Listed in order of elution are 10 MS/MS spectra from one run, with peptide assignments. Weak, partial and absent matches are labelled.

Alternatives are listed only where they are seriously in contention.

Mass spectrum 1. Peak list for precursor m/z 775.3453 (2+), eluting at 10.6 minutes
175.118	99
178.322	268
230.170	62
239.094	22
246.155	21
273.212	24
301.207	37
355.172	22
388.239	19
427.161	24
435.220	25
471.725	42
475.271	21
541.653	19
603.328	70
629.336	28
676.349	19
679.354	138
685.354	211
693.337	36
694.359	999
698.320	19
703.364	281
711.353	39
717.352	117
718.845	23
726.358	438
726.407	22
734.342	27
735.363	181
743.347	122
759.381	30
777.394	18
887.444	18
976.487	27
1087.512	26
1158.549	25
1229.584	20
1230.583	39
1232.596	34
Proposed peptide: (+229.16)-ASSQSSAGAM(+15.99)TC(+45.99)R with an M+2 precursor
Certainty: 0.90
Marked peaks:
  175.118 y1 +R
  301.207 b1 +(+229.16)-A
  388.239 b2 +S
  475.271 b3 +S
  603.328 b4 +Q
  777.394 b6 +SS
  976.487 b9 +AGA
  759.381 b6-H2O
  887.444 b8-H2O
  273.212 a1
  230.170 whole tag

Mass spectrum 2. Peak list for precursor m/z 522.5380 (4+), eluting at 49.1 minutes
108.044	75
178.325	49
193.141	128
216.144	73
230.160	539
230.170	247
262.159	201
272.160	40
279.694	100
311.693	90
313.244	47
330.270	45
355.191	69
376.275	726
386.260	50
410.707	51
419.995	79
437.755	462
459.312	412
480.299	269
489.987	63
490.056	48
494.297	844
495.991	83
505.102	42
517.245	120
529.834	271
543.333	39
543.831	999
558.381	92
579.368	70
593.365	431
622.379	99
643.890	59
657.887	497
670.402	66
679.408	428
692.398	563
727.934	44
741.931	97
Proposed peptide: (+229.16)-DGDK(+229.16)LVVEC(+45.99)VM(+15.99)K(+229.16) with an M+2 precursor
Certainty: 0.99
Marked peaks:
  376.275 y1 +K(+229.16)
  262.159 y2++ +M(+15.99)
  622.379 y3 +V
  311.693 y3++
  517.245 b3 +(+229.16)-DGD
  437.755 b4++ +K(+229.16)
  494.297 b5++ +L
  543.831 b6++ +V
  593.365 b7++ +V
  657.887 b8++ +E
  459.312 y2-CH4SO
  230.160 y2-CH4SO++
  558.381 y3-CH4SO
  279.694 y3-CH4SO++
  230.170 whole tag

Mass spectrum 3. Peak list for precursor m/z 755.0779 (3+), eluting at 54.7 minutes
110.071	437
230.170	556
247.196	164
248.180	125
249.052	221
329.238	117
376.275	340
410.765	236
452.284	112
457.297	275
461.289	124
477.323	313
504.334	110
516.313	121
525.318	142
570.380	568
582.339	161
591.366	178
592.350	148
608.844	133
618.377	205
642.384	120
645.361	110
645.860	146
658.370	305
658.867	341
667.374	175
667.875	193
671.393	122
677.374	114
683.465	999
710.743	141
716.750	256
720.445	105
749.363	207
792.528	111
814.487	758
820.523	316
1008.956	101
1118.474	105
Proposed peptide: (+229.16)-VQLLHSQN(+0.98)T(+79.97)SLINQK(+229.16) with an M+1 precursor
Certainty: 0.45
Other possibilities: (+229.16)-VQLLHSQNTS(+79.97)LINQK(+229.16) with an M+2 precursor (0.15); (+229.16)-VQLLHSQ(+0.98)NT(+79.97)SLINQK(+229.16) with an M+1 precursor (0.10); (+229.16)-VQLLHS(+79.97)QNTSLINQK(+229.16) with an M+2 precursor (0.10)
Marked peaks (first sequence):
  376.275 y1 +K(+229.16)
  504.334 y2 +Q
  618.377 y3 +N
  329.238 b1 +(+229.16)-V
  457.297 b2 +Q
  570.380 b3 +L
  683.465 b4 +L
  820.523 b5 +H
  410.765 b5++
  792.528 a5
  110.071 immonium H
  230.170 whole tag

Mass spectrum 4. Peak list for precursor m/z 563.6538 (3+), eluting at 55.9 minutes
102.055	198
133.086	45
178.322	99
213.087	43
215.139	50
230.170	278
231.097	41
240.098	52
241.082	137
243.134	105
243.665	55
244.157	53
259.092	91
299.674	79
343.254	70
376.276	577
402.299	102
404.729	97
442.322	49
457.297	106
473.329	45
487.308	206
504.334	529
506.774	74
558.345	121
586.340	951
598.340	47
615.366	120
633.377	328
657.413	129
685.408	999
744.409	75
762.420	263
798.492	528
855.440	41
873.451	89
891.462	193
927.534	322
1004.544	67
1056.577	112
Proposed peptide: (+229.16)-LNQ(+0.98)VLEEEQK(+229.16)
Certainty: 0.95
Marked peaks:
  376.276 y1 +K(+229.16)
  504.334 y2 +Q
  633.377 y3 +E
  762.420 y4 +E
  891.462 y5 +E
  1004.544 y6 +L
  343.254 b1 +(+229.16)-L
  457.297 b2 +N
  586.340 b3 +Q(+0.98)
  685.408 b4 +V
  798.492 b5 +L
  927.534 b6 +E
  1056.577 b7 +E
  487.308 y2-NH3
  244.157 y2-NH3++
  615.366 y3-H2O
  744.409 y4-H2O
  873.451 y5-H2O
  558.345 a3
  657.413 a4
  215.139 int. LE-CO
  231.097 int. EE-CO
  241.082 int. EE-H2O
  243.134 int. LE
  259.092 int. EE
  102.055 immonium E
  230.170 whole tag

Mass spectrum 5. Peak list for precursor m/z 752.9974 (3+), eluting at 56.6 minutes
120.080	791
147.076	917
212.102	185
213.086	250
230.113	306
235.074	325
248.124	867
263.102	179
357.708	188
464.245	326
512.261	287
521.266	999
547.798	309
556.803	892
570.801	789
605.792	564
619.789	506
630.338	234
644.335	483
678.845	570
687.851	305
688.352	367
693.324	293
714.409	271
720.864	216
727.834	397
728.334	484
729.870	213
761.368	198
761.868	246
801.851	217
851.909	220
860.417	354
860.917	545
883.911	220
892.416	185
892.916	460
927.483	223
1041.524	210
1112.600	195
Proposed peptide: (+229.16)-RAGAEGSS(+79.97)NVFSM(+15.99)FDQTQ
Certainty: 0.55
Other possibilities: (+229.16)-RAGAEGS(+79.97)SNVFSM(+15.99)FDQTQ (0.45)
The site of the modification is ambiguous.
Marked peaks (first sequence):
  147.076 y1 +Q
  248.124 y2 +T
  714.409 b5
  357.708 b5++
  619.789 b10++
  693.324 b11++ +F
  230.113 y2-H2O
  927.483 b8-H3PO4
  464.245 b8-H3PO4++
  1041.524 b9-H3PO4
  521.266 b9-H3PO4++
  570.801 b10-H3PO4++
  644.335 b11-H3PO4++
  687.851 b12-H3PO4++
  727.834 b12-H2O++
  761.368 b13-H3PO4++
  801.851 b13-NH3++
  892.416 b15-H3PO4++
  235.074 int. SM(+15.99)
  263.102 int. FD
  120.080 immonium F
  688.352 b12-H3PO4++ 13C
  728.334 b12-H2O++ 13C
  761.868 b13-H3PO4++ 13C

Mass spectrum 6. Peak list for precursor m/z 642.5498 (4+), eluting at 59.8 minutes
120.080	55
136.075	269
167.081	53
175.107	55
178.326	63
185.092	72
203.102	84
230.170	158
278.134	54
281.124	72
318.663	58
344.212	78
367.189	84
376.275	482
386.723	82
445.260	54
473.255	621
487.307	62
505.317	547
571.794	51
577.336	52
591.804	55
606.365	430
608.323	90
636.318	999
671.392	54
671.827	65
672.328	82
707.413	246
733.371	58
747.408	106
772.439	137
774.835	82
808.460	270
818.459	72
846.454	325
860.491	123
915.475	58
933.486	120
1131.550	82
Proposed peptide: (+229.16)-NEYPLSQ(+0.98)S(+79.97)PNC(+45.99)GITTTEK(+229.16)
Certainty: 0.50
Other possibilities: (+229.16)-NEYPLSQS(+79.97)PN(+0.98)C(+45.99)GITTTEK(+229.16) (0.40)
Marked peaks (first sequence):
  376.275 y1 +K(+229.16)
  505.317 y2 +E
  606.365 y3 +T
  707.413 y4 +T
  808.460 y5 +T
  344.212 b1 +(+229.16)-N
  473.255 b2 +E
  636.318 b3 +Y
  733.371 b4 +P
  846.454 b5 +L
  933.486 b6 +S
  487.307 y2-H2O
  915.475 b6-H2O
  1131.550 b8-H3PO4
  445.260 a2
  608.323 a3
  818.459 a5
  175.107 int. TT-CO
  185.092 int. TT-H2O
  203.102 int. TT
  136.075 immonium Y
  230.170 whole tag

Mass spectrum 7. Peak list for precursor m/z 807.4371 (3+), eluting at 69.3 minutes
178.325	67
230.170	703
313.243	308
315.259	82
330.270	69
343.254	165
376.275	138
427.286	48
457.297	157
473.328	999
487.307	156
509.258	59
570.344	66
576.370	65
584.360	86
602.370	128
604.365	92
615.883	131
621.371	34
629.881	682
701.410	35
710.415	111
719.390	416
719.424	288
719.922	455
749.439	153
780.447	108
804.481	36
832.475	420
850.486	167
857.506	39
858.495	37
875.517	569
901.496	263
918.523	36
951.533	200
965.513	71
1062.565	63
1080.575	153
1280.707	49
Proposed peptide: (+229.16)-LNFDLC(+47.98)K(+229.16)ETTFEPK(+229.16)
Certainty: 0.90
Marked peaks:
  376.275 y1 +K(+229.16)
  473.328 y2 +P
  602.370 y3 +E
  749.439 y4 +F
  850.486 y5 +T
  951.533 y6 +T
  1080.575 y7 +E
  719.424 y8++ +K(+229.16)
  343.254 b1 +(+229.16)-L
  457.297 b2 +N
  604.365 b3 +F
  719.390 b4 +D
  832.475 b5 +L
  584.360 y3-H2O
  1062.565 y7-H2O
  710.415 y8-H2O++
  315.259 a1
  576.370 a3
  804.481 a5
  487.307 int. K(+229.16)E
  509.258 int. C(+47.98)K(+229.16)
  230.170 whole tag
  719.922 y8++ 13C

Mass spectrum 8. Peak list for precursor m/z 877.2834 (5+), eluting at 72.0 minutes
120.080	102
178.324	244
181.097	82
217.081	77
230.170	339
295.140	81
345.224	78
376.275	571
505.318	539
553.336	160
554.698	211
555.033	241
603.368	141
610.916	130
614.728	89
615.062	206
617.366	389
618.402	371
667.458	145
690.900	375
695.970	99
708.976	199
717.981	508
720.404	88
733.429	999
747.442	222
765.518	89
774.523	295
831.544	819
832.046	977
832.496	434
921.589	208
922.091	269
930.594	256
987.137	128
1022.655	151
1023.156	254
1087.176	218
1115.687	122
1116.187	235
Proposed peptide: (+229.16)-RK(+229.16)PVLPALTINPTIAEGPS(+79.97)PTSEGASEANLVDLQ(+0.98)K(+229.16)
Certainty: 0.90
Marked peaks:
  376.275 y1 +K(+229.16)
  505.318 y2 +Q(+0.98)
  618.402 y3 +L
  733.429 y4 +D
  832.496 y5 +V
  610.916 b7++
  667.458 b8++ +L
  717.981 b9++ +T
  774.523 b10++ +I
  831.544 b11++ +N
  554.698 b11+++
  930.594 b13++ +PT
  987.137 b14++ +I
  1022.655 b15++ +A
  1087.176 b16++ +E
  1115.687 b17++ +G
  708.976 b9-H2O++
  765.518 b10-H2O++
  921.589 b13-H2O++
  217.081 int. SE
  230.170 whole tag
  555.033 b11+++ 13C
  832.046 b11++ 13C
  922.091 b13-H2O++ 13C
  1023.156 b15++ 13C
  1116.187 b17++ 13C

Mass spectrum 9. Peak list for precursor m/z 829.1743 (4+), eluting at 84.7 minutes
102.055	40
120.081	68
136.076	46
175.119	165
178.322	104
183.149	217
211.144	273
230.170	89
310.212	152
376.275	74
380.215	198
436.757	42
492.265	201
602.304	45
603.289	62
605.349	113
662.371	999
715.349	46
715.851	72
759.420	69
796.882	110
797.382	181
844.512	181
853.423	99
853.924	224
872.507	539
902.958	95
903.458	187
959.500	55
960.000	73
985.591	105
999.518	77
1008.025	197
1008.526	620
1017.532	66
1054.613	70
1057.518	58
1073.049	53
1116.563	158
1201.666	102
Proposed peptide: (+229.16)-FDLGPLLSEPLVLYNQNLS(+79.97)N(+0.98)RPSFNR
Certainty: 0.35
Other possibilities: (+229.16)-FDLGPLLSEPLVLYN(+0.98)QNLS(+79.97)NRPSFNR (0.20); (+229.16)-FDLGPLLSEPLVLYNQN(+0.98)LS(+79.97)NRPSFNR (0.20); (+229.16)-FDLGPLLSEPLVLYNQ(+0.98)NLS(+79.97)NRPSFNR (0.10)
Marked peaks (first sequence):
  175.119 y1 +R
  492.265 b2 +(+229.16)-FD
  605.349 b3 +L
  662.371 b4 +G
  759.420 b5 +P
  872.507 b6 +L
  985.591 b7 +L
  1201.666 b9 +SE
  602.304 y5-H2O
  603.289 y5-NH3
  715.349 y12-H3PO4++
  796.882 y13-H3PO4++
  853.423 y14-H3PO4++
  902.958 y15-H3PO4++
  959.500 y16-H3PO4++
  1008.025 y17-H3PO4++
  1054.613 b8-H2O
  844.512 a6
  183.149 int. PL-CO
  211.144 int. PL
  310.212 int. PLV
  102.055 immonium E
  120.081 immonium F
  136.076 immonium Y
  230.170 whole tag
  715.851 y12-H3PO4++ 13C
  797.382 y13-H3PO4++ 13C
  903.458 y15-H3PO4++ 13C
  960.000 y16-H3PO4++ 13C

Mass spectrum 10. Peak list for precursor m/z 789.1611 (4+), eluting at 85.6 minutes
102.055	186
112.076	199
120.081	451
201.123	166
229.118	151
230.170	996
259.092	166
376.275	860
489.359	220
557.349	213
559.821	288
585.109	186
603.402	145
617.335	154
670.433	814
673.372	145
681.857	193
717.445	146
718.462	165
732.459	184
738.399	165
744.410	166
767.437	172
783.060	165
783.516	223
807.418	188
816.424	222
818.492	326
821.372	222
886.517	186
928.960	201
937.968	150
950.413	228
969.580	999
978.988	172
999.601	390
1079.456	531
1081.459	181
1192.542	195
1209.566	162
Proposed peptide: (+229.16)-VVELLADIVQN(+0.98)S(+79.97)SLEDSQIEK(+229.16)ER
Certainty: 0.70
Other possibilities: (+229.16)-VVELLADIVQ(+0.98)NS(+79.97)SLEDSQIEK(+229.16)ER (0.10); (+229.16)-VVELLADIVQNSS(+79.97)LEDSQIEK(+229.16)ER with an M+1 precursor (0.05)
Marked peaks (first sequence):
  559.821 y7++
  617.335 y8++ +D
  681.857 y9++ +E
  738.399 y10++ +L
  557.349 b3 +(+229.16)-VVE
  670.433 b4 +L
  783.516 b5 +L
  969.580 b7 +AD
  886.517 y5-NH3
  816.424 y12-H3PO4++
  937.968 y14-H3PO4++
  102.055 immonium E
  230.170 whole tag

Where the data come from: In terms of species, the sample is from Mus musculus. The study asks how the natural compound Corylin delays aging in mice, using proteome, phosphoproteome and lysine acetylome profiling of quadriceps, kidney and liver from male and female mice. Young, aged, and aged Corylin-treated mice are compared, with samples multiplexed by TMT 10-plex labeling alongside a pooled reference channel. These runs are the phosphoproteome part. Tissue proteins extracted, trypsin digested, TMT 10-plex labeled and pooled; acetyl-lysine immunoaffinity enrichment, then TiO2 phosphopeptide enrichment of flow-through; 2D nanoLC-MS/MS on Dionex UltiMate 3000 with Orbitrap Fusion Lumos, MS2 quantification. Sample conditions: strain: C57BL/6J; material: quadriceps muscle; extract: TiO2 phosphopeptide enrichment (acetyl-lysine flow-through); sex: female; mixed groups: young, aged, aged + Corylin, pooled reference. Protease for the digest: trypsin. Data were collected on Orbitrap Fusion Lumos.